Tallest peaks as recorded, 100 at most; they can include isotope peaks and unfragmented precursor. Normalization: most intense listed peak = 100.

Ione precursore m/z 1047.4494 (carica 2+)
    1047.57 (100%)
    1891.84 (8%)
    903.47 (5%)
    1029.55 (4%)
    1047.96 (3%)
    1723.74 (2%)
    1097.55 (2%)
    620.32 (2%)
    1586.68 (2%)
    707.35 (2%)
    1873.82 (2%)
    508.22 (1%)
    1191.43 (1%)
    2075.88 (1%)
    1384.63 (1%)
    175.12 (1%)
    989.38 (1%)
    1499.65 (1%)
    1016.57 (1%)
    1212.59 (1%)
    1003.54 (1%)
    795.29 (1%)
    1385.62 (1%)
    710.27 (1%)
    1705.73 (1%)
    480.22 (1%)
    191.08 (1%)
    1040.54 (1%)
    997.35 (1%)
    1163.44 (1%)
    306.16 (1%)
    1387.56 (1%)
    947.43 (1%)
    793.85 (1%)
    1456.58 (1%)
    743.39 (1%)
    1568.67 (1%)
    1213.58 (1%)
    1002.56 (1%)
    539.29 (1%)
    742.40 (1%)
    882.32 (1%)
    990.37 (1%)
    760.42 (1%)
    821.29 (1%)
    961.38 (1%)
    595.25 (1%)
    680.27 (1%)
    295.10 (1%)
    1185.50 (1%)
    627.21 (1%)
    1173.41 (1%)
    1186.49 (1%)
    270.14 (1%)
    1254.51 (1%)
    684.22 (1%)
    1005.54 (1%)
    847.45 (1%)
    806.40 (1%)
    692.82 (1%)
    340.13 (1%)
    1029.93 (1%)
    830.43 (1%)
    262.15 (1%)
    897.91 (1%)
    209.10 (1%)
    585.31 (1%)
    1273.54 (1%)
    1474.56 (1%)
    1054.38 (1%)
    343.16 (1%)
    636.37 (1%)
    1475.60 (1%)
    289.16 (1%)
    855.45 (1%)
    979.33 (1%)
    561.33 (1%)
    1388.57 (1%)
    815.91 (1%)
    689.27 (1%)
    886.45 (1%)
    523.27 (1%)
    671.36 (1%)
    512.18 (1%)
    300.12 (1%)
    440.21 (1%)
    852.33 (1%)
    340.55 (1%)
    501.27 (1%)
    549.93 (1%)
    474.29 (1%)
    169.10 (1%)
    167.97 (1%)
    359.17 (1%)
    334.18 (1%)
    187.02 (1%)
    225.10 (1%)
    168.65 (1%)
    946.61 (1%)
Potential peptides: {"SDPAHSDGDDGHPVSPSFNR": "99%"}
Modified residues: none; Formula: C86H124N28O34; Monoisotopic mass: 2092.8835 Da; Mass error: +0.4 ppm; Intensity explained: 24%; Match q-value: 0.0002; Source protein: NAD-specific glutamate dehydrogenase (gdhB2, A0ABY3Z564); Location: 297-316; Measured neutral mass: 2092.884 Da; Residues whose order the peaks leave open: S1-D2, G8-D9, P13-V14, S17-F18
Matched peaks: 175.12 (y1), 289.16 (y2), 523.27 (y4), 620.32 (y5), 707.35 (y6), 903.47 (y8), 1040.54 (y9), 1097.55 (y10), 1212.59 (y11), 1384.63 (y13), 692.82 (y13 2+), 1499.65 (y14), 1586.68 (y15), 793.85 (y15 2+), 1723.74 (y16), 897.91 (y17 2+), 1891.84 (y18), 300.12 (b3), 508.22 (b5), 595.25 (b6), 710.27 (b7), 882.32 (b9), 997.35 (b10), 1054.38 (b11), 1191.43 (b12), 1387.56 (b14), 886.45 (y8-NH3), 1568.67 (y15-H2O), 1705.73 (y16-H2O), 1873.82 (y18-H2O), 979.33 (b10-H2O), 1173.41 (b12-H2O), 1456.58 (b15-H2O), 480.22 (a5), 1163.44 (a12), 169.10 (internal PA), 209.10 (internal AH), 225.10 (internal HS), 306.16 (internal PAH), 340.13 (internal HSD), 1388.57 (b14 13C)

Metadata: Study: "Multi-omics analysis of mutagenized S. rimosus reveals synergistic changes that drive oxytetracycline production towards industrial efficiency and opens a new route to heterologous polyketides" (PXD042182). The sample was prepared from Streptomyces rimosus subsp. rimosus. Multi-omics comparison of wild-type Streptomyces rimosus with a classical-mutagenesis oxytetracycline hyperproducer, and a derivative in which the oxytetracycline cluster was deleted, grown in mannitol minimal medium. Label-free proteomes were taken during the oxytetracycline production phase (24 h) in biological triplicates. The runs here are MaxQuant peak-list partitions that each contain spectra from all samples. Protein cleavage by trypsin. Spectra were acquired on Q Exactive HF. The peak lists were processed by MaxQuant, which moves fragments of known charge to their 1+ m/z.